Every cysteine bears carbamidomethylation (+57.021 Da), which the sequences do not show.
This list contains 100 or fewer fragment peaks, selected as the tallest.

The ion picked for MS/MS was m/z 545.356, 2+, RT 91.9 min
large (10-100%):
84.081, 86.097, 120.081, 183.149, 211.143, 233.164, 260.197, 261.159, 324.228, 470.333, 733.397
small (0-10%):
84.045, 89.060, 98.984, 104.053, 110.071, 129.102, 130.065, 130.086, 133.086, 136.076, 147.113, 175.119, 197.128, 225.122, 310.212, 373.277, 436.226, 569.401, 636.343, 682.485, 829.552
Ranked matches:
#1 FIFLVPILK (prob. 99%)
Modifications: none; Elemental formula: C58H92N10O10; Share of listed intensity explained: 89%; Backbone bonds with an ion: 7 of 8; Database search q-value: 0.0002; Observed mass: 1088.697 Da
Interpreted peaks: 84.081 imm K-NH3, 86.097 imm L/I, 120.081 imm F, 129.102 y1-H2O, 130.086 y1-NH3, 147.113 y1, 183.149 int PI-CO, 197.128 int VP, 211.143 int PI, 233.164 a2, 260.197 y2, 261.159 b2, 310.212 int LVP, 324.228 int PIL, 373.277 y3, 470.333 y4, 569.401 y5, 682.485 y6, 829.552 y7

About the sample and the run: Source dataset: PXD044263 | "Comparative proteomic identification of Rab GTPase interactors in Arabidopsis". organism=Arabidopsis thaliana. The sample: strain: Col-0; material: roots; treatment: naphthyl acetic acid; dose: 5 µM; time: 3 days after treatment (17 days growth); medium: 0.3x Murashige and Skoog, 1% sucrose, liquid; extract: anti-GFP co-immunoprecipitation of crosslinked microsomes. Digested with trypsin. Run on Q Exactive.